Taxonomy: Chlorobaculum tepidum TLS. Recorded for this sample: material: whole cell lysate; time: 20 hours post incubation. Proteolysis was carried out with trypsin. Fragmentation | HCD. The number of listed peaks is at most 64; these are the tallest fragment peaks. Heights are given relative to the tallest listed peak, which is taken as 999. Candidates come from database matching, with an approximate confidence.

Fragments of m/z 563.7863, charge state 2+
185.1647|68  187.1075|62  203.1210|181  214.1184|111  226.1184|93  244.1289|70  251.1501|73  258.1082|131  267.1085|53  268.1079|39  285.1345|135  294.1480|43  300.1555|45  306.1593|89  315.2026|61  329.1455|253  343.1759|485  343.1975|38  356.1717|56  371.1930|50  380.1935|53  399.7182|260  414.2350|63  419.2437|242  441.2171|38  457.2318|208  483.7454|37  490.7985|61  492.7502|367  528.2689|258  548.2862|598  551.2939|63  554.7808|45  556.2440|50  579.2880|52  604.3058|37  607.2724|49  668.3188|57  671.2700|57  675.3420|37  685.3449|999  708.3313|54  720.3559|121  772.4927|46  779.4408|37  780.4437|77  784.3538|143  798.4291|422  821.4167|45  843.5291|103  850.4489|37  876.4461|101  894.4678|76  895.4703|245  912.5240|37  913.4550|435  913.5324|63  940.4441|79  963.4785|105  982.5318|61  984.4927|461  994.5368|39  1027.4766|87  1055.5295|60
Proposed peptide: AAADLHELMR (0.99)
Modifications: none | Molecular formula: C47H79N15O15S | Intensity explained: 69% | Bond coverage: 8 of 9 | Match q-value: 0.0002 | Residues whose order the peaks leave open: M9-R10
Annotated peaks:
185.1647|68 [unknown]  187.1075|62 [unknown]  203.1210|181 [unknown]  214.1184|111 [b3]  226.1184|93 [unknown]  244.1289|70 [unknown]  251.1501|73 [int LH]  258.1082|131 [int AAD]  267.1085|53 [int HE]  268.1079|39 [unknown]  285.1345|135 [unknown]  294.1480|43 [unknown]  300.1555|45 [int ADL]  306.1593|89 [y2]  315.2026|61 [unknown]  329.1455|253 [b4]  343.1759|485 [y5 2+]  343.1975|38 [unknown]  356.1717|56 [unknown]  371.1930|50 [int AADL]  380.1935|53 [int LHE]  399.7182|260 [y6 2+]  414.2350|63 [unknown]  419.2437|242 [y3]  441.2171|38 [unknown]  457.2318|208 [y7 2+]  483.7454|37 [y8-H2O 2+]  490.7985|61 [unknown]  492.7502|367 [y8 2+]  528.2689|258 [y9 2+]  548.2862|598 [y4]  551.2939|63 [a6]  554.7808|45 [prec-H2O 2+]  556.2440|50 [unknown]  579.2880|52 [b6]  604.3058|37 [unknown]  607.2724|49 [unknown]  668.3188|57 [y5-NH3]  671.2700|57 [unknown]  675.3420|37 [unknown]  685.3449|999 [y5]  708.3313|54 [b7]  720.3559|121 [unknown]  772.4927|46 [unknown]  779.4408|37 [unknown]  780.4437|77 [unknown]  784.3538|143 [unknown]  798.4291|422 [y6]  821.4167|45 [b8]  843.5291|103 [unknown]  850.4489|37 [unknown]  876.4461|101 [unknown]  894.4678|76 [unknown]  895.4703|245 [unknown]  912.5240|37 [unknown]  913.4550|435 [y7]  913.5324|63 [unknown]  940.4441|79 [unknown]  963.4785|105 [unknown]  982.5318|61 [unknown]  984.4927|461 [y8]  994.5368|39 [unknown]  1027.4766|87 [unknown]  1055.5295|60 [y9]